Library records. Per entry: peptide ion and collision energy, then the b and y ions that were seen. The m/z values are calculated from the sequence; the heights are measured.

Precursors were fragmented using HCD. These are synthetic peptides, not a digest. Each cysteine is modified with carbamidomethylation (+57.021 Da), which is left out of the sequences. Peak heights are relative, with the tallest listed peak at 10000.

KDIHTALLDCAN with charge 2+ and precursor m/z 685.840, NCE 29
(133.061, 10000) y1
(204.098, 5454) y2
(244.129, 1432) b2
(333.682, 509) b6++
(357.213, 1753) b3
(364.129, 5181) y3
(390.224, 1923) b7++
(446.766, 2583) b8++
(479.155, 2705) y4
(494.272, 5659) b4
(504.280, 5776) b9++
(584.295, 8276) b10++
(592.240, 2109) y5
(595.320, 2524) b5
(619.814, 6914) b11++
(666.357, 4075) b6
(705.324, 1559) y6
(776.361, 911) y7
(779.441, 7510) b7
(877.408, 838) y8
(892.525, 7104) b8
(1007.552, 7456) b9
(1014.467, 848) y9
(1127.551, 480) y10
(1167.583, 3237) b10
(1238.620, 2896) b11

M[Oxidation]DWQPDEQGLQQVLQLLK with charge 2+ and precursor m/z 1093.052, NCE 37
(147.113, 1201) y1
(260.197, 1215) y2
(263.070, 6094) b2
(373.281, 1301) y3
(449.149, 10000) b3
(501.340, 1214) y4
(577.208, 1130) b4
(614.424, 1805) y5
(713.492, 878) y6
(841.551, 698) y7
(969.609, 588) y8
(1082.693, 264) y9
(1139.715, 978) y10
(1267.773, 224) y11
(1396.816, 308) y12
(1511.843, 100) y13
(1608.896, 1437) y14

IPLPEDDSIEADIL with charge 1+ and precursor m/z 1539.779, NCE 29
(211.144, 994) b2
(324.228, 369) b3
(421.281, 274) b4
(550.324, 1054) b5
(665.350, 2114) b6
(780.377, 2764) b7
(867.409, 3030) b8
(980.494, 3459) b9
(1109.536, 5112) b10
(1180.573, 2688) b11
(1216.558, 5444) y11
(1295.600, 10000) b12
(1329.642, 557) y12
(1408.684, 4487) b13
(1426.695, 1902) y13

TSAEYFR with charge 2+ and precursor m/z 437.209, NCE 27
(175.119, 897) y1
(189.087, 3186) b2
(260.124, 242) b3
(307.650, 30) y4++
(322.187, 784) y2
(343.169, 183) y5++
(386.685, 163) y6++
(389.167, 162) b4
(485.251, 3660) y3
(552.230, 16) b5
(614.293, 4624) y4
(685.330, 10000) y5
(772.362, 3264) y6

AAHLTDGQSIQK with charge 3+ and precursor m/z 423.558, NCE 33
(143.081, 529) b2
(147.113, 3838) y1
(194.631, 146) y3++
(238.147, 571) y4++
(247.640, 526) b5++
(275.171, 3914) y2
(280.140, 6753) b3
(305.153, 806) b6++
(333.664, 1108) b7++
(388.201, 289) y7++
(388.255, 2368) y3
(393.224, 3479) b4
(397.693, 255) b8++
(441.209, 293) b9++
(475.287, 10000) y4
(494.272, 3455) b5
(495.267, 510) y9++
(603.346, 583) y5
(609.299, 2502) b6
(660.367, 664) y6
(666.321, 2378) b7
(775.394, 390) y7
(794.379, 760) b8
(881.411, 563) b9

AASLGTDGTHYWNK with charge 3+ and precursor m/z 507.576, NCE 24
(131.081, 676) y2++
(143.081, 2607) b2
(147.113, 783) y1
(230.114, 1351) b3
(261.156, 337) y2
(447.235, 415) y3
(453.217, 404) y7++
(510.730, 406) y8++
(561.254, 867) y9++
(589.765, 10000) y10++
(610.298, 495) y4
(646.307, 3069) y11++
(689.823, 8706) y12++
(725.341, 954) y13++
(747.357, 262) y5
(905.426, 228) y7
(1020.453, 339) y8
(1178.522, 365) y10